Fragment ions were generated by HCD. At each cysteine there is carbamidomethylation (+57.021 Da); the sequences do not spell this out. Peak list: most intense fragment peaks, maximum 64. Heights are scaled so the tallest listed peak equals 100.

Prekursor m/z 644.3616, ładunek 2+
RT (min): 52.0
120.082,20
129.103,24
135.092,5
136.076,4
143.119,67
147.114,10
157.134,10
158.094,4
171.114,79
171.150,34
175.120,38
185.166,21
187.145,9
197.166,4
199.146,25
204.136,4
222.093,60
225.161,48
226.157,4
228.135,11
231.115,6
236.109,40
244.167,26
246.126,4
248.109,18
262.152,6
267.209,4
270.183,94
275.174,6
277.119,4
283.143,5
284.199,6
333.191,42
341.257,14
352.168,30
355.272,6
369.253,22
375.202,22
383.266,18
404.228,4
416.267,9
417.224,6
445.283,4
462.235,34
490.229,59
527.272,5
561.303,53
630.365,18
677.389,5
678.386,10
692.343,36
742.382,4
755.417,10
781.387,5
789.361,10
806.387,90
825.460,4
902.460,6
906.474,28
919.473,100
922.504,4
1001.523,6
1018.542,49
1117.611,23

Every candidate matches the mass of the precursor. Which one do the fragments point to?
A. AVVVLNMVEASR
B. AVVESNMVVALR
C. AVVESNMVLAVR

AVVVLNMVEASR, option A.

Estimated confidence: 99%
Identified fragments: 143.119 a2 | 158.094 y1-NH3 | 171.114 b2 | 171.150 int VV-CO | 175.120 y1 | 199.146 int VV | 228.135 int LN | 262.152 y2 | 270.183 b3 | 333.191 y3 | 341.257 a4 | 369.253 b4 | 462.235 y4 | 561.303 y5 | 692.343 y6 | 789.361 y7-NH3 | 806.387 y7 | 919.473 y8 | 1001.523 y9-NH3 | 1018.542 y9 | 1117.611 y10